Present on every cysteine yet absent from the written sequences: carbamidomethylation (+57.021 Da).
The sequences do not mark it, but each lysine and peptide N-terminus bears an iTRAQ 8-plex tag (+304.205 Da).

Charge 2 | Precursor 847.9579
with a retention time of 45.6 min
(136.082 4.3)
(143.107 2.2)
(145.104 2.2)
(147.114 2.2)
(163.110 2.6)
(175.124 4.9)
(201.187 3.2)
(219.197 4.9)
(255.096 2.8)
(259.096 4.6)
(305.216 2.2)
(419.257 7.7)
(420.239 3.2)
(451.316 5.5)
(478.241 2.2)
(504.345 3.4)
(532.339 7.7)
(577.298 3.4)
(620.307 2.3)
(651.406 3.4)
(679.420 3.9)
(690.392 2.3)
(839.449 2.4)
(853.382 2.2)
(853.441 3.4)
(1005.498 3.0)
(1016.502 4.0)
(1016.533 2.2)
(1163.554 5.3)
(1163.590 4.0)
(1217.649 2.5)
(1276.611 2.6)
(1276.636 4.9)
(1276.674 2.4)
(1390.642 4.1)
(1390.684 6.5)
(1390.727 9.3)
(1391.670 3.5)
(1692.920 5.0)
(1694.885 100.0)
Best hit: NLFYYLVSSER - 99%
Modified residues: only the fixed ones; Formula: C72[13C]7H119N18[15N]O22; Theoretical neutral mass: 1693.8982 Da; Precursor error: +1.8 ppm; Intensity explained: 20%; Bonds covered: 6 of 10; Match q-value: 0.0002; Measured neutral mass: 1693.901 Da
Identified fragments:
(136.082 4.3) none
(143.107 2.2) none
(145.104 2.2) none
(147.114 2.2) none
(163.110 2.6) none
(175.124 4.9) none
(201.187 3.2) none
(219.197 4.9) none
(255.096 2.8) none
(259.096 4.6) none
(305.216 2.2) cleaved tag
(419.257 7.7) b1
(420.239 3.2) none
(451.316 5.5) none
(478.241 2.2) none
(504.345 3.4) a2
(532.339 7.7) b2
(577.298 3.4) y5
(620.307 2.3) none
(651.406 3.4) a3
(679.420 3.9) b3
(690.392 2.3) y6
(839.449 2.4) precursor-NH3(2+)
(853.382 2.2) none
(853.441 3.4) y7
(1005.498 3.0) none
(1016.502 4.0) y8
(1016.533 2.2) none
(1163.554 5.3) none
(1163.590 4.0) y9
(1217.649 2.5) none
(1276.611 2.6) none
(1276.636 4.9) none
(1276.674 2.4) y10
(1390.642 4.1) none
(1390.684 6.5) none
(1390.727 9.3) none
(1391.670 3.5) none
(1692.920 5.0) none
(1694.885 100.0) none

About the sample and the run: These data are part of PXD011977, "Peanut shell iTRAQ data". Sample organism: Arachis hypogaea. Proteolysis was carried out with trypsin. Analysis was carried out on TripleTOF 5600.